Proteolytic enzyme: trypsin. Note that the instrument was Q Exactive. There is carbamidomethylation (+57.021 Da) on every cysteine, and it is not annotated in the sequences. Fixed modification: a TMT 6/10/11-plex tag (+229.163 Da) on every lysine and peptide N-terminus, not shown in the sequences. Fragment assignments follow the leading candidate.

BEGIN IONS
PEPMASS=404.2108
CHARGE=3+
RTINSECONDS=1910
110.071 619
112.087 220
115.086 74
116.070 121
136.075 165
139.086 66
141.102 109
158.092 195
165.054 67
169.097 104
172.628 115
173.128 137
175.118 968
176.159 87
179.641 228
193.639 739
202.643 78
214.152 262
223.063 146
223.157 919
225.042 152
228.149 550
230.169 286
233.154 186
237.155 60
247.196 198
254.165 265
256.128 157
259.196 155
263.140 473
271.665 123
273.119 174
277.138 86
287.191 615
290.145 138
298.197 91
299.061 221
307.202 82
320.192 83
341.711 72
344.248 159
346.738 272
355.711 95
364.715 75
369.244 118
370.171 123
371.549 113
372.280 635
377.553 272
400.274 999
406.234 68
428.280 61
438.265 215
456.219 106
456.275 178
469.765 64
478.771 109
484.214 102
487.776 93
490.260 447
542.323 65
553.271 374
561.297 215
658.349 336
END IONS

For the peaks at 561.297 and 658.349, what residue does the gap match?
The residue mass of proline (P) is 97.053, which matches the gap of 97.052.

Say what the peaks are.
112.087 (R-NH3 immonium); 158.092 (y1-NH3); 175.118 (y1); 193.639 (b1^2+); 228.149 (b2-H3PO4^2+); 230.169 (whole tag); 256.128 (internal-PAS); 273.119 (y2-NH3); 277.138 (b2^2+); 290.145 (y2); 355.711 (b5-H3PO4^2+); 371.549 (prec-H3PO4^3+); 469.765 (b7-H3PO4^2+); 490.260 (y4); 553.271 (b2); 561.297 (y5); 658.349 (y6)

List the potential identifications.
RS[Phospho]PASIDR
Certainty: almost certain

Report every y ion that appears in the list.
y1, y2, y4, y5 and y6.

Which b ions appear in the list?
b1 and b2.

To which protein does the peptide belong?
Signal-induced proliferation-associated 1-like protein 1 (SIPA1L1, O43166), residues 1180 to 1187.